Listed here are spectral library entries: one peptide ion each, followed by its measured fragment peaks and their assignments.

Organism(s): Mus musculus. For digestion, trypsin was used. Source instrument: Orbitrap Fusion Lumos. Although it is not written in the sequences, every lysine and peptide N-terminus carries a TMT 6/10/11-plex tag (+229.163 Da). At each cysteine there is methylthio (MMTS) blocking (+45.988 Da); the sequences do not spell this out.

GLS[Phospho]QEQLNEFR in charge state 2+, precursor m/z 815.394
* 101.071: 1 Q immonium
* 102.055: 2 E immonium
* 120.081: 1 F immonium
* 158.092: 1 y1-NH3
* 175.119: 5 y1
* 183.076: 1
* 199.071: 1
* 200.103: 2
* 201.087: 2
* 201.123: 1
* 213.087: 1
* 227.066: 4
* 228.134: 1 int LN
* 229.118: 2
* 230.170: 5 intact tag
* 240.098: 1 int QE-H2O
* 241.082: 4
* 258.108: 2 int QE
* 259.092: 4
* 259.196: 1 a1
* 287.191: 4 b1
* 305.161: 2 y2-NH3
* 311.135: 1
* 312.119: 2
* 322.187: 9 y2
* 329.146: 1
* 330.130: 1
* 340.150: 2
* 342.129: 1
* 352.114: 1
* 356.109: 5
* 357.177: 1 int LNE
* 358.161: 1
* 363.703: 1
* 369.140: 1
* 370.124: 2
* 372.281: 3 a2
* 388.135: 1
* 400.276: 4 b2
* 427.732: 1
* 441.161: 1
* 469.297: 4 b3-H3PO4
* 485.151: 2
* 548.246: 2 y4-NH3
* 565.273: 2 y4
* 568.188: 4
* 597.356: 3 b4-H3PO4
* 605.817: 1
* 678.357: 2 y5
* 698.404: 1
* 726.398: 4 b5-H3PO4
* 744.410: 2
* 757.402: 7
* 757.894: 4
* 766.407: 100 precursor-H3PO4++
* 775.412: 42
* 806.414: 4 y6
* 826.462: 1
* 854.457: 4 b6-H3PO4
* 872.467: 1
* 935.458: 2 y7
* 967.541: 2 b7-H3PO4
* 985.551: 1
* 1063.516: 3 y8
* 1081.583: 3 b8-H3PO4
* 1132.537: 4 y9-H3PO4
* 1182.631: 1
* 1210.625: 4 b9-H3PO4
* 1228.636: 2
* 1245.621: 2 y10-H3PO4
* 1302.642: 3
* 1356.661: 2
* 1359.667: 1
* 1373.680: 4
* 1374.679: 9
* 1376.690: 6
* 1392.693: 2
* 1394.700: 2
ID confidence: 99%